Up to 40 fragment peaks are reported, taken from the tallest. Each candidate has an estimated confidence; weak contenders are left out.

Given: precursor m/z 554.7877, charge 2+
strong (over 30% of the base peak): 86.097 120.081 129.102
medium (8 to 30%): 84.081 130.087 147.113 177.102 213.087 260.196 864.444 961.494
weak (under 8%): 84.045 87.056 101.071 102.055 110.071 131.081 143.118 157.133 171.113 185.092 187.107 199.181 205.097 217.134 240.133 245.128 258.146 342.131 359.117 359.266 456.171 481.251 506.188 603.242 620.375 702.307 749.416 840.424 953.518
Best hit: FPDENFVLK (almost certain)
Elemental formula: C53H77N11O15; Calculated mass: 1107.5601 Da; Precursor error: +0.7 ppm; Explained intensity: 85%; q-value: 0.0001; Source protein: Peptidyl-prolyl cis-trans isomerase (PPIF, A0A674HVU6); Organism: Taeniopygia guttata; Residues the ladder does not order: none
What each peak is:
Imm-E-H2O	84.045
Imm-K-NH3	84.081
Imm-L/I	86.097
Imm-N	87.056
Imm-E	102.055
Imm-F	120.081
y(1)-H2O	129.102
y(1)-NH3	130.087
y(1)	147.113
int(PD-CO)	185.092
int(PD)	213.087
a(2)	217.134
b(2)	245.128
y(2)	260.196
int(PDE)	342.131
int(DEN)	359.117
y(3)	359.266
int(PDEN)	456.171
y(8)²⁺	481.251
int(DENF)	506.188
b(5)	603.242
y(5)	620.375
int(PDENFV)	702.307
y(6)	749.416
y(7)	864.444
y(8)	961.494

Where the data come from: The sample was taken from Taeniopygia guttata. Conditions of this sample: run type: fraction series; extract: RIPA buffer protein extract, SDS-PAGE in-gel tryptic digest. Protease for the digest: trypsin. Acquisition details: instrument Q Exactive, fragmentation HCD.